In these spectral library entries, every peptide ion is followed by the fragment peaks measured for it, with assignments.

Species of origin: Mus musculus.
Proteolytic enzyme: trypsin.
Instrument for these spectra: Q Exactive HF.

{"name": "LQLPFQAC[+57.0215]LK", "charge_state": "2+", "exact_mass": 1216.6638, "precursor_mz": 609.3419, "peak_mz": [242.150, 863.442, 131.118, 322.187, 213.160, 120.081, 373.189, 225.124, 819.395, 185.165, 133.086, 1215.625, 420.229, 766.393, 491.264, 217.134, 183.149, 619.325, 129.103, 444.225, 175.120, 489.250, 602.302, 208.097, 136.076, 235.109, 199.181, 227.175, 110.072, 147.113, 246.129, 326.242, 101.071, 130.086, 148.060, 976.527, 604.253, 214.159, 689.340, 437.214], "y": [100, 46, 40, 40, 39, 35, 35, 34, 34, 32, 28, 26, 22, 20, 19, 18, 17, 16, 16, 14, 14, 13, 12, 12, 12, 11, 10, 10, 10, 9, 8, 8, 8, 8, 7, 7, 5, 5, 5, 5], "assignment": ["b2", "y7", "", "", "", "imm(F)", "int PFQ", "b2-NH3", "", "", "", "", "y3", "y6", "y4", "", "", "y5", "y1-H2O", "int PFQA", "", "", "y5-NH3", "", "", "", "", "", "", "y1", "", "", "imm(Q)", "y1-NH3", "", "y8", "int PFQAC[+57.0215]", "", "", ""]}
Estimated probability: 0.99

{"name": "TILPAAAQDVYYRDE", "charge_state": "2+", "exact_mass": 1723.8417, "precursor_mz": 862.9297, "peak_mz": [187.144, 1397.632, 215.139, 844.384, 1158.507, 240.134, 959.412, 169.097, 1300.581, 745.317, 1229.552, 141.102, 136.076, 1230.536, 1087.472, 311.171, 1070.441, 1188.623, 1088.462, 237.123, 213.160, 582.252, 120.081, 211.145, 242.151, 183.150, 1189.602, 473.223, 616.300, 419.188, 148.060, 129.102, 101.072, 201.124, 175.120, 265.118, 554.256, 371.240, 565.348, 228.134], "y": [100, 74, 67, 49, 43, 39, 35, 34, 29, 27, 26, 21, 19, 18, 17, 14, 13, 12, 11, 11, 11, 11, 11, 10, 10, 10, 9, 9, 9, 8, 8, 8, 8, 8, 7, 7, 7, 7, 6, 6], "assignment": ["a2", "y12", "b2", "y6", "y9", "int PAA", "y7", "int PA", "y11", "y5", "y10", "int PA-CO", "imm(Y)", "", "y8", "int PAAA", "y8-NH3", "", "", "", "", "y4", "", "int LP", "", "int LP-CO", "", "", "", "y3", "y1", "", "imm(Q)", "", "", "", "int PAAAQD", "", "", ""]}
Estimated probability: 0.99

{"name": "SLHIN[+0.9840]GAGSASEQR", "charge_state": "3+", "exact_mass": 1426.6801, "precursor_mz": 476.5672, "peak_mz": [519.253, 178.053, 303.178, 210.026, 110.072, 338.183, 590.291, 175.119, 136.076, 251.150, 432.220, 129.102, 286.150, 261.155, 201.123, 148.060, 320.172, 173.128, 223.155, 734.348, 302.062, 120.081, 623.314, 266.161, 677.320, 133.086, 160.043, 245.112, 572.271, 751.368, 158.092, 501.239, 366.176, 333.681, 396.228, 268.139, 694.350, 739.375, 450.280, 187.145], "y": [100, 94, 61, 58, 55, 48, 48, 41, 30, 21, 21, 21, 18, 18, 17, 16, 14, 14, 12, 11, 11, 11, 10, 8, 7, 7, 7, 7, 7, 6, 6, 6, 6, 6, 6, 6, 6, 6, 6, 5], "assignment": ["y4", "", "y2", "", "imm(H)", "b3", "y5", "y1", "", "int LH", "y3", "", "y2-NH3", "", "b2", "", "b3-H2O", "a2", "int LH-CO", "y7", "", "", "b6", "", "y6", "", "", "", "", "b8", "y1-NH3", "y4-H2O", "int HIN[+0.9840]", "", "", "", "b7", "", "", ""]}
Estimated probability: 0.95

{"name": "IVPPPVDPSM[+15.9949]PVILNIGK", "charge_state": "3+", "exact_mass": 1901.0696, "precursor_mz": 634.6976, "peak_mz": [506.261, 672.332, 169.134, 409.208, 197.128, 120.081, 657.433, 853.546, 185.165, 200.140, 228.135, 129.103, 341.218, 204.135, 544.344, 431.262, 310.211, 133.086, 317.218, 167.081, 391.234, 136.075, 213.159, 175.119, 155.081, 183.113, 312.154, 227.175, 147.113, 195.113, 155.117, 110.071, 537.336, 575.280, 520.313, 837.375, 454.302, 527.320, 506.177, 126.055], "y": [100, 41, 38, 35, 25, 24, 23, 23, 21, 20, 16, 15, 14, 12, 11, 11, 11, 10, 10, 10, 9, 9, 8, 8, 7, 7, 7, 6, 6, 6, 6, 6, 5, 5, 5, 4, 3, 3, 3, 3], "assignment": ["int PPPVD", "", "", "int PPVD", "", "", "y6", "y8", "a2", "", "", "y1-H2O", "int ILN", "y2", "y5", "y4", "b3", "", "y3", "", "int VPPP", "", "b2", "", "", "", "int PVD", "", "y1", "", "", "", "int PVILN", "", "", "", "int ILNI", "y5-NH3", "", ""]}
Estimated probability: 0.98